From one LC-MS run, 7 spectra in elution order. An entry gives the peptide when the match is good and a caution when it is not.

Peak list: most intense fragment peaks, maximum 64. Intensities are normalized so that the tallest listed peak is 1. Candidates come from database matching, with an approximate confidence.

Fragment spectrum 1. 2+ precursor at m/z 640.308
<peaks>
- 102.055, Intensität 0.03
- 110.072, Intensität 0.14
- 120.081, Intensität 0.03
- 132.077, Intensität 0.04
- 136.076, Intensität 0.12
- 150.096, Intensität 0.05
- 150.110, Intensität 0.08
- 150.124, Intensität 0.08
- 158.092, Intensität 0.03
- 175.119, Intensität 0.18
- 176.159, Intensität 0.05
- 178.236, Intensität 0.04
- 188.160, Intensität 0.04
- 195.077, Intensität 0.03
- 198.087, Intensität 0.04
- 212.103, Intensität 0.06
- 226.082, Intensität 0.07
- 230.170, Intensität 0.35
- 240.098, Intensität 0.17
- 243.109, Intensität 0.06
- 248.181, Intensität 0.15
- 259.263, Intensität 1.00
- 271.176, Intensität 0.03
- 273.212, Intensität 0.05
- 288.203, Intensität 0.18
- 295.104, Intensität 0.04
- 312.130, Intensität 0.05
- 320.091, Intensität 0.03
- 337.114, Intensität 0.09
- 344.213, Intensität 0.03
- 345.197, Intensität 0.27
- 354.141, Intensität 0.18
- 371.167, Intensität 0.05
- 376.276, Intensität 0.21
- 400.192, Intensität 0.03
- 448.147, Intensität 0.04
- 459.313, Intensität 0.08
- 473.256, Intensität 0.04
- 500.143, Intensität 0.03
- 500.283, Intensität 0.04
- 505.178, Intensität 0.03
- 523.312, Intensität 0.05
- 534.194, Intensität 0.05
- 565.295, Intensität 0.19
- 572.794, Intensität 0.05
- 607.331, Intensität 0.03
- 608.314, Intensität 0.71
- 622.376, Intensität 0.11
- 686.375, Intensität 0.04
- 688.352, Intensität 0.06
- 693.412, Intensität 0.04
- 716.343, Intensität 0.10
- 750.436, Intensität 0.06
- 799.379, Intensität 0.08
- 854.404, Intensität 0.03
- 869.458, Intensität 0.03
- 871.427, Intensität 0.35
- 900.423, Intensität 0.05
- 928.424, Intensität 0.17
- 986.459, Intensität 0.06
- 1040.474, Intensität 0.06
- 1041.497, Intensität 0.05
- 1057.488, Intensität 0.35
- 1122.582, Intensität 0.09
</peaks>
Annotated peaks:
175.119	y_1
288.203	y_2
345.197	b_1
473.256	b_2
716.343	b_4
158.092	y_1-17
271.176	y_2-17
500.283	y_4-64
871.427	y_7-64
799.379	b_5-64
928.424	b_6-64
608.314	prec-64(2+)
102.055	E immonium
230.170	tag ion
ID: (tmt)-N(deam)QENM(ox)EIR
Probability: 50%
Next best: (tmt)-NQ(deam)ENM(ox)EIR 10%
Same sequence; the site is what is uncertain.
Observed mass: 1278.601 Da

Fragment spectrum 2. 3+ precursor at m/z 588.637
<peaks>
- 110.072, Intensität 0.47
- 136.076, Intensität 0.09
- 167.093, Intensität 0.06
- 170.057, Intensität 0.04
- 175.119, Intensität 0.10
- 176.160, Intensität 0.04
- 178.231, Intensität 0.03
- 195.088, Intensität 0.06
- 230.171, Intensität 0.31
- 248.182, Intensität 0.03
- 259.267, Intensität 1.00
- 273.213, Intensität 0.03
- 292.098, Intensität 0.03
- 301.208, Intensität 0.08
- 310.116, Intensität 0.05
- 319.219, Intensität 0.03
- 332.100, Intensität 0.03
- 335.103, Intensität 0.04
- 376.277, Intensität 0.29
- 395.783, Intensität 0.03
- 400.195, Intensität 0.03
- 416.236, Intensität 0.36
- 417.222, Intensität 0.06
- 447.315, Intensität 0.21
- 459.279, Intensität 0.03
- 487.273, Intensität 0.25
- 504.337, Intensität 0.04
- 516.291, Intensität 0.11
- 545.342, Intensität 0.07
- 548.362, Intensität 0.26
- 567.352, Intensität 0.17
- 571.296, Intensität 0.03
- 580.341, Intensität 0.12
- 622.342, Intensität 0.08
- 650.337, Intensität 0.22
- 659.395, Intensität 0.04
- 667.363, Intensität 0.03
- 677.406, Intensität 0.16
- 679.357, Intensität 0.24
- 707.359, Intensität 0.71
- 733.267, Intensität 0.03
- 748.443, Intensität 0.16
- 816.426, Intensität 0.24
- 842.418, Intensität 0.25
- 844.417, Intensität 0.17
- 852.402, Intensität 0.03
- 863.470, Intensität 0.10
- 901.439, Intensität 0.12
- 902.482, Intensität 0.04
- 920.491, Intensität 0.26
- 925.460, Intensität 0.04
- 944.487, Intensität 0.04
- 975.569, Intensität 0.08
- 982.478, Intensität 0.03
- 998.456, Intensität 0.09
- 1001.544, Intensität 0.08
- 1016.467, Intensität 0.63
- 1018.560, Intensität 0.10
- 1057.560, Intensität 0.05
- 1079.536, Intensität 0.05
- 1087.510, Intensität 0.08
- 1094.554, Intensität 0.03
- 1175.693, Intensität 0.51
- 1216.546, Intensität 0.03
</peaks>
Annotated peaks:
376.277	y_1
447.315	y_2
548.362	y_3
677.406	y_4
748.443	y_5
863.470	y_6
920.491	y_7
1057.560	y_8
301.208	b_1
416.236	b_2
487.273	b_3
650.337	b_4
707.359	b_5
844.417	b_6
901.439	b_7
1016.467	b_8
1087.510	b_9
1216.546	b_10
659.395	y_4-18
902.482	y_7-18
998.456	b_8-18
273.213	a_1
459.279	a_3
622.342	a_4
816.426	a_6
167.093	int. GH-28
195.088	int. GH
310.116	int. HGD
110.072	H immonium
136.076	Y immonium
230.171	tag ion
ID: (tmt)-AN(deam)AYGHGDAETAK(tmt)
Probability: 99%
Next best: nothing close
Protein's organism: Bacillus subtilis; Observed mass: 1762.889 Da

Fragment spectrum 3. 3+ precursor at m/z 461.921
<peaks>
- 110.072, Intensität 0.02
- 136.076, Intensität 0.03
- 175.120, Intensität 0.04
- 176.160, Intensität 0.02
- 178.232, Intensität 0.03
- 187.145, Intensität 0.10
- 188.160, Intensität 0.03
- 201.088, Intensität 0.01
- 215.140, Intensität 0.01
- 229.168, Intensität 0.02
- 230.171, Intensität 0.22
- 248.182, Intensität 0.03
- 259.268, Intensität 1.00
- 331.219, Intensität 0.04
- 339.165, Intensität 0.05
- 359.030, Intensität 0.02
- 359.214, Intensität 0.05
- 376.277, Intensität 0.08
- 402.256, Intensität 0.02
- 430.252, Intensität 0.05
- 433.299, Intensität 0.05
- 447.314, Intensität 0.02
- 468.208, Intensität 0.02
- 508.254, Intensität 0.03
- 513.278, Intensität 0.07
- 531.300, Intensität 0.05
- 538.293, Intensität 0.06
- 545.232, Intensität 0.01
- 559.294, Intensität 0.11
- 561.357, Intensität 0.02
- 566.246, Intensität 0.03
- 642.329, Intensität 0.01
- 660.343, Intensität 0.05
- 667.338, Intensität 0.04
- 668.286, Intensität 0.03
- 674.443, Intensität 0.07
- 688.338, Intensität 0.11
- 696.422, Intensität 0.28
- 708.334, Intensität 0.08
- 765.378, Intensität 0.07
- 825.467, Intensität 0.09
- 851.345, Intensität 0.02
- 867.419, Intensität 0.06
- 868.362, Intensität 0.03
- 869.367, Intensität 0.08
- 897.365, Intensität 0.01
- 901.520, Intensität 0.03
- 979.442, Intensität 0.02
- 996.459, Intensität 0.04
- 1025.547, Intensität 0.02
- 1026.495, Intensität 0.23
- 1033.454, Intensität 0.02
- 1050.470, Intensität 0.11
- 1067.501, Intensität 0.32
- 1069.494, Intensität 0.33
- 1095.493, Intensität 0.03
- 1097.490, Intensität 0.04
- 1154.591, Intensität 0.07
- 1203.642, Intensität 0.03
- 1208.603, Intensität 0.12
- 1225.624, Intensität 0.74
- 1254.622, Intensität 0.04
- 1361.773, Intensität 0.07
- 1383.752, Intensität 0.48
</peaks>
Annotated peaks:
376.277	y_1
433.299	y_2
561.357	y_3
674.443	y_4
825.467	y_5
1025.547	y_7
513.278	y_7(2+)
359.214	b_1
430.252	b_2
559.294	b_3
331.219	a_1
402.256	a_2
531.300	a_3
1383.752	prec
230.171	tag ion
ID: (tmt)-EAEEIQGK(tmt), carrying a sodium ion in place of a proton (+21.982 Da) at an undetermined site
Probability: 40%
Next best: nothing close
Observed mass: 1382.741 Da

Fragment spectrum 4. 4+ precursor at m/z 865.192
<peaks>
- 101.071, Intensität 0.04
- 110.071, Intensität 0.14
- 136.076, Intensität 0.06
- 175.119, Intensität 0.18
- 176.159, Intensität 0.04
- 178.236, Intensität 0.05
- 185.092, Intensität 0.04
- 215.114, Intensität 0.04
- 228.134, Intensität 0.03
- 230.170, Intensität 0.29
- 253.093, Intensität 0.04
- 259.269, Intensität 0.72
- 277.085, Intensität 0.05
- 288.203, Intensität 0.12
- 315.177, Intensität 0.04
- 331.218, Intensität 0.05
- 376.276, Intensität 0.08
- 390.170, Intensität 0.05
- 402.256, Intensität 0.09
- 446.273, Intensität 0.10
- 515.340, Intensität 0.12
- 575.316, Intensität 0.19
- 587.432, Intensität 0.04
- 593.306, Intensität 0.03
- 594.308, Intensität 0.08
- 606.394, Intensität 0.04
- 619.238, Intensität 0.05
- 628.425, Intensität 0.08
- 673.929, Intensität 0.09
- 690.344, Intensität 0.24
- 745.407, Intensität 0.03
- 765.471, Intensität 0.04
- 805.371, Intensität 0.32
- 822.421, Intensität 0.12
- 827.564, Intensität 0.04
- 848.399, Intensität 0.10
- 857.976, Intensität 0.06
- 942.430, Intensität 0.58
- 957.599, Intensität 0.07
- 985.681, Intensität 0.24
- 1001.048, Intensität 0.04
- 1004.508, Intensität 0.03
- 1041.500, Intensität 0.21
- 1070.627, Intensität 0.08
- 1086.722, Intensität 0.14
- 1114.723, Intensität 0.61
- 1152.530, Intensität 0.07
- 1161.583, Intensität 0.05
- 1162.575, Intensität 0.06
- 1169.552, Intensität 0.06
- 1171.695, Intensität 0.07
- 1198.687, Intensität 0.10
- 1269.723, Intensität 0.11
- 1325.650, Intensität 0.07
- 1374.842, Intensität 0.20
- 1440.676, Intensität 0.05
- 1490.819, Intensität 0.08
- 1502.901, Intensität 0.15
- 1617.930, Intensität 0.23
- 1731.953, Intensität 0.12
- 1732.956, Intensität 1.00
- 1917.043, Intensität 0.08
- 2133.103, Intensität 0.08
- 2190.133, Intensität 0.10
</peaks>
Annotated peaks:
175.119	y_1
446.273	y_4
575.316	y_5
690.344	y_6
805.371	y_7
942.430	y_8
1041.500	y_9
1169.552	y_10
1325.650	y_12
1440.676	y_13
331.218	b_1
402.256	b_2
515.340	b_3
628.425	b_4
985.681	b_5
1114.723	b_6
606.394	b_7(2+)
1374.842	b_8
1502.901	b_9
1617.930	b_10
1732.956	b_11
1917.043	b_13
2133.103	b_15
2190.133	b_16
215.114	y_2-17
1152.530	y_10-17
857.976	b_11-18(2+)
185.092	int. PS
228.134	int. VQ
253.093	int. HD
390.170	int. EPY
619.238	int. PYQDD
101.071	Q immonium
110.071	H immonium
136.076	Y immonium
230.170	tag ion
ID: (tmt)-TALLK(tmt)EPYQDDPSTN(deam)GVQVHDDETLGR
Probability: 90%
Next best: nothing close
Protein's organism: Bacillus subtilis; Observed mass: 3456.739 Da

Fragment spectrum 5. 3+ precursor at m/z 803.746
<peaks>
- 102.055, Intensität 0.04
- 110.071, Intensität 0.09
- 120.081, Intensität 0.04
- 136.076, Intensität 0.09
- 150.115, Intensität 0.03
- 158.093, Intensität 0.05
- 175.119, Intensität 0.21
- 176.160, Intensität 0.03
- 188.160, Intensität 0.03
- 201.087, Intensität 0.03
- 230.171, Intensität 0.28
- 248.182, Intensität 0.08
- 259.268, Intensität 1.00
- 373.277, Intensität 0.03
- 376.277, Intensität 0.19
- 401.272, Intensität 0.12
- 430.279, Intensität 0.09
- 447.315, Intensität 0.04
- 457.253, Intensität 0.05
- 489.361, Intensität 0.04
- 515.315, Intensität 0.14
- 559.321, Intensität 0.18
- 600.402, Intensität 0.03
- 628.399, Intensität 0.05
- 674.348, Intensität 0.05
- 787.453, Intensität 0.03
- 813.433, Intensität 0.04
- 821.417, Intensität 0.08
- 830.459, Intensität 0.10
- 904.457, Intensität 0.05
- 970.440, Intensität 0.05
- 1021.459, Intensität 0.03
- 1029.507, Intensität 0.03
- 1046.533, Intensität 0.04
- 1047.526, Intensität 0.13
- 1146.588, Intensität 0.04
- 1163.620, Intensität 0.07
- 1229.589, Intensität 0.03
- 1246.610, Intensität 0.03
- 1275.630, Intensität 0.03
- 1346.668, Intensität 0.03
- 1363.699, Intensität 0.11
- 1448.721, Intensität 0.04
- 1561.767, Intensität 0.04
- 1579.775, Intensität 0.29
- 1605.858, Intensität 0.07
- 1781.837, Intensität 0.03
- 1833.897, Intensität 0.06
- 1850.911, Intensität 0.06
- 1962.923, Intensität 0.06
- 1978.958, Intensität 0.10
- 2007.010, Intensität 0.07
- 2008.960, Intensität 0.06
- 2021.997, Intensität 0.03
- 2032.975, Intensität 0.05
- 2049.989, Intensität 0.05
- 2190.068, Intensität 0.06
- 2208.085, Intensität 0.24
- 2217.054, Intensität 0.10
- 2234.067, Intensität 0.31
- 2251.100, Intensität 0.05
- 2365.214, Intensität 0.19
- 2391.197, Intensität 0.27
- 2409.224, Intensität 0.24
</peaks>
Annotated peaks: none made
ID: no reliable match
Observed mass: 2408.216 Da

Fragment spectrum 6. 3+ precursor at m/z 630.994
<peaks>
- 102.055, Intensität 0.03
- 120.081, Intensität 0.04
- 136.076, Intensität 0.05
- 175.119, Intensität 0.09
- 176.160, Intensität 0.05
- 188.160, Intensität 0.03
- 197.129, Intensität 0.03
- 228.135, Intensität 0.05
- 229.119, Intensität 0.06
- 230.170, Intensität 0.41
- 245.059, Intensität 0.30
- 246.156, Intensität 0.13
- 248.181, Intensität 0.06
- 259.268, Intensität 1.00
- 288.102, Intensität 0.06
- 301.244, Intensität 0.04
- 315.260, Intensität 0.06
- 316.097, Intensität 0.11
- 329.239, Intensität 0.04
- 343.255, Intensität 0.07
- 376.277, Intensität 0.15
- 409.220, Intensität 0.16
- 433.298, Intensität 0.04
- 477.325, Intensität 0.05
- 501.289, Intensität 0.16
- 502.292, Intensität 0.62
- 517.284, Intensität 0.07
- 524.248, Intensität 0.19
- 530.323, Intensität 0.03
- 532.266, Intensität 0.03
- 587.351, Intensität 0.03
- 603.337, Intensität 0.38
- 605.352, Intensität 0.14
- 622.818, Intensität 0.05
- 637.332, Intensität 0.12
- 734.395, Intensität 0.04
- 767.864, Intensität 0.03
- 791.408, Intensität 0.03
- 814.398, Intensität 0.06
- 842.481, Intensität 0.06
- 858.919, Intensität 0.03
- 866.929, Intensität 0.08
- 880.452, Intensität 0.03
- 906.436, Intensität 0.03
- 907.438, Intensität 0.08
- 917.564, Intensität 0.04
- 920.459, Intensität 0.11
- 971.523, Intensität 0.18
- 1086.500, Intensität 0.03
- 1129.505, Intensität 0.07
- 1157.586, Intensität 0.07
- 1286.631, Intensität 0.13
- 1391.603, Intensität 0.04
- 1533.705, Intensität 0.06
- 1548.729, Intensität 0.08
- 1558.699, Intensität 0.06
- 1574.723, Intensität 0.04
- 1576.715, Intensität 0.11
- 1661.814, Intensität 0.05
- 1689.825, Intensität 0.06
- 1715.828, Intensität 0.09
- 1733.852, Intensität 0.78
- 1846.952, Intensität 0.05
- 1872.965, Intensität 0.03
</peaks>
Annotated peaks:
376.277	y_1
477.325	y_2
971.523	y_6
1157.586	y_8
1286.631	y_9
1548.729	y_11
343.255	b_1
605.352	b_3
734.395	b_4
920.459	b_6
315.260	a_1
102.055	E immonium
120.081	F immonium
230.170	tag ion
ID: (tmt)-LFDEADETLETK(tmt) plus a sodium ion in place of a proton (+21.982 Da), site not determined
Probability: 40%
Next best: nothing close
Observed mass: 1889.960 Da

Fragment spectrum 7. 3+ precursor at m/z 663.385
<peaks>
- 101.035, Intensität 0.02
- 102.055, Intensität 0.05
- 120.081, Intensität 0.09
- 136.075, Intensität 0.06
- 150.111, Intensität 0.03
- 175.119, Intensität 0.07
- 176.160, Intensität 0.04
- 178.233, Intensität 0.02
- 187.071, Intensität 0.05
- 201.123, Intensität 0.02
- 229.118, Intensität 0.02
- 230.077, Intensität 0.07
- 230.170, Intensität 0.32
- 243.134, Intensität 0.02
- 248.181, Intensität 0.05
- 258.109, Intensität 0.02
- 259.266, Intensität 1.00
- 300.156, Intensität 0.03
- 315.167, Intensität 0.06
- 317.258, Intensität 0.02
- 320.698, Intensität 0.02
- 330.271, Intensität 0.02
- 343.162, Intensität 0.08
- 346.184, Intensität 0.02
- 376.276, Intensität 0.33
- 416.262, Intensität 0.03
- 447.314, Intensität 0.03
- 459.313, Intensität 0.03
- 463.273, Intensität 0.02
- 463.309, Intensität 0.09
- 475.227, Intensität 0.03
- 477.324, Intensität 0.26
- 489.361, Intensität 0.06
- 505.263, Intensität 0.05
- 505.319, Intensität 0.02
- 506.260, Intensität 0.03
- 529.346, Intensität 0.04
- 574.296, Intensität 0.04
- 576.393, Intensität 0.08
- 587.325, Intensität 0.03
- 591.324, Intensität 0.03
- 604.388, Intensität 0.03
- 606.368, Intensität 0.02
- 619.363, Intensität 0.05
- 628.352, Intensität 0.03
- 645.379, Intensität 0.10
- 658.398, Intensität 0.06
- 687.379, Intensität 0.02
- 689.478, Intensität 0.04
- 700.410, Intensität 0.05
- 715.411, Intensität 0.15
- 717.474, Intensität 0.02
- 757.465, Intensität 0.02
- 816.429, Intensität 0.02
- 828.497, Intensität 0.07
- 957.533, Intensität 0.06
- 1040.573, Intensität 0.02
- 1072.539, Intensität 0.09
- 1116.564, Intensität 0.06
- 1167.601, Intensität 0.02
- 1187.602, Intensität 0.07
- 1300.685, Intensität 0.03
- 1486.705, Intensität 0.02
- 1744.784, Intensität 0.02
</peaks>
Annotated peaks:
376.276	y_1
489.361	y_2
604.388	y_3
717.474	y_4
587.325	b_3
700.410	b_4
1072.539	b_8
102.055	E immonium
230.170	tag ion
ID: (tmt)-EEVLGEADVVLDIK(tmt) via the M+1 peak
Probability: 90%
Next best: nothing close
Protein's organism: Bacillus subtilis; Observed mass: 1987.133 Da (M+1 peak)

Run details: The sample comes from Bacillus subtilis PY79. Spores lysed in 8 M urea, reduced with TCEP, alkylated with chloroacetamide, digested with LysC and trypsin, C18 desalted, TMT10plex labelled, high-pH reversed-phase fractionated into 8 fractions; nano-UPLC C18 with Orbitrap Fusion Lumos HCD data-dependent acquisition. Sample details: strain: PY79; material: mature spores; extract: high pH reversed-phase peptide fraction; fraction: 1. The digest was prepared with trypsin.